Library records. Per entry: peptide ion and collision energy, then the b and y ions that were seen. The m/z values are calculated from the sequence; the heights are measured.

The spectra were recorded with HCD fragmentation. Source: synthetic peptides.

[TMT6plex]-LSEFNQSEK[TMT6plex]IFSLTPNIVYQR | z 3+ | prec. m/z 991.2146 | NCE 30
761.419	20	b9^2
817.961	20	b10^2
889.489	20	y7
891.496	20	b11^2
935.012	10	b12^2
990.537	10	y8
991.554	999	b13^2
1042.077	20	b14^2
1190.653	10	y10
1337.721	10	y11

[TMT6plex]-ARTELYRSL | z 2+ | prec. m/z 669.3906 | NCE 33
132.102	10	y1
219.134	80	y2
301.207	40	b1
344.203	30	b4^2
375.235	50	y3
400.745	20	b5^2
457.308	120	b2
482.277	40	b6^2
519.291	30	y8^2
538.298	90	y4
558.356	40	b3
560.327	999	b7^2
603.843	340	b8^2
651.382	370	y5
687.399	290	b4
780.425	50	y6
800.483	30	b5
881.473	120	y7
963.546	30	b6

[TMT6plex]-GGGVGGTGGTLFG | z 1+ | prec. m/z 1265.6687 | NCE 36
223.108	50	y2
287.192	280	b1
344.213	250	b2
401.235	999	b3
500.303	739	b4
557.324	579	b5
614.346	509	b6
715.394	330	b7
772.415	400	b8
829.437	609	b9
930.484	729	b10
1043.568	290	b11
1190.637	120	b12

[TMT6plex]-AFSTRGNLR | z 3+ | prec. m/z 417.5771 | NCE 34
175.119	977	y1
288.203	444	y2
301.207	400	b1
308.188	67	y5^2
358.712	44	y6^2
396.732	244	b5^2
402.246	178	y3
425.243	67	b6^2
448.276	577	b2
459.267	866	y4
475.762	289	y8^2
482.264	999	b7^2
535.308	422	b3
538.806	444	b8^2
636.355	89	b4

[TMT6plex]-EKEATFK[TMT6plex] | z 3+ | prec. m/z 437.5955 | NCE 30
262.176	34	y2^2
308.679	69	b3^2
312.700	34	y3^2
376.276	999	y1
487.308	413	b2
523.344	723	y2
616.350	310	b3
624.392	517	y3
687.387	103	b4
695.429	69	y4
788.435	34	b5